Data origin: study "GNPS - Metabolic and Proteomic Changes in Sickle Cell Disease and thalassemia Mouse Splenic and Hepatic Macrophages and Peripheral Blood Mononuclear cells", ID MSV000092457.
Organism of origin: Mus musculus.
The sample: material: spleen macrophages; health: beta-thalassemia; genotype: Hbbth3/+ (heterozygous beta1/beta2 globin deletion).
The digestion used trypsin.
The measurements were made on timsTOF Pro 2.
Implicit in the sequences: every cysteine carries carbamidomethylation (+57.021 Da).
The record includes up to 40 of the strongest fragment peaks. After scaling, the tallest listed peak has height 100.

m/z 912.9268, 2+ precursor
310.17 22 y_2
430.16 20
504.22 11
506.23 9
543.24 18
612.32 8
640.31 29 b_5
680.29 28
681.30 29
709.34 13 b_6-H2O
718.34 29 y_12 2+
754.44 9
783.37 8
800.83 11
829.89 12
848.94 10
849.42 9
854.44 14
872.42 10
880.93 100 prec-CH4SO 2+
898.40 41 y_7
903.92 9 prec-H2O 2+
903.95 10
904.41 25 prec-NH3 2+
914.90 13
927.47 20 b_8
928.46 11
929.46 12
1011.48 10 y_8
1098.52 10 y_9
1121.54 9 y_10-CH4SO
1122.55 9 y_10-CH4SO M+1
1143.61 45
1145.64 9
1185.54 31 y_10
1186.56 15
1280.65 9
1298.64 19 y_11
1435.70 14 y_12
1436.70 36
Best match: M[+15.9949]LEHLSSLPTQM[+15.9949]DYK (99%)
Molecular formula: C78H125N19O27S2; Precursor error: -2.4 ppm; Matched intensity: 52%; Bond coverage: 7 of 14; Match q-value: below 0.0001; Residues the ladder does not order: M1-E3, P9-D13, Y14-K15